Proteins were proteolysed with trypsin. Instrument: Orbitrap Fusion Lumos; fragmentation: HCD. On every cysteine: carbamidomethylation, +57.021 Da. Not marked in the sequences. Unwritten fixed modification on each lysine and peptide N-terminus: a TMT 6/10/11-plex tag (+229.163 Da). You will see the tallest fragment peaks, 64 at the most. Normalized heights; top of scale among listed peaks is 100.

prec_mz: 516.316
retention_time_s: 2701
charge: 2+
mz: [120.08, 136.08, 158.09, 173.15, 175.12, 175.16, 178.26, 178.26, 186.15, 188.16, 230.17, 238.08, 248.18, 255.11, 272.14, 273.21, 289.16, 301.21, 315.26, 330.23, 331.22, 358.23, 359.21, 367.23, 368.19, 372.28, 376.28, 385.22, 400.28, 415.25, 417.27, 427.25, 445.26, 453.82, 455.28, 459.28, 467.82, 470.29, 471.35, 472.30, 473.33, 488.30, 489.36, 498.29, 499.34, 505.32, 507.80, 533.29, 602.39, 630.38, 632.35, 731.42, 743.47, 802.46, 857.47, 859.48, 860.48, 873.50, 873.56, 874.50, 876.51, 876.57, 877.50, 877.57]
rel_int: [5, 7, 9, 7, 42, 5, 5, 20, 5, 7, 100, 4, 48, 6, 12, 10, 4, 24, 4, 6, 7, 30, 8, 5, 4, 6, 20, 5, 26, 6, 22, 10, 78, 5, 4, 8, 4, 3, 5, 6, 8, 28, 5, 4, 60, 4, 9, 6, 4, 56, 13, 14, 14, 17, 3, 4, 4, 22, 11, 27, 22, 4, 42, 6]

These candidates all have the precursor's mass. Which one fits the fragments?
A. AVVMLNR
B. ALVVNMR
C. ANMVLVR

A, which is AVVMLNR. Matches among the b and y ions: 10 for A, 3 for B and 4 for C.

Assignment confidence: high, 99%
Annotation: y1 at 175.12, y2 at 289.16, y4 at 533.29, y5 at 632.35, y6 at 731.42, b1 at 301.21, b2 at 400.28, b3 at 499.34, b4 at 630.38, b5 at 743.47, y1-NH3 at 158.09, y2-NH3 at 272.14, y3-NH3 at 385.22, a1 at 273.21, a2 at 372.28, a3 at 471.35, a4 at 602.39, parent-NH3²⁺ at 507.80, intact tag at 230.17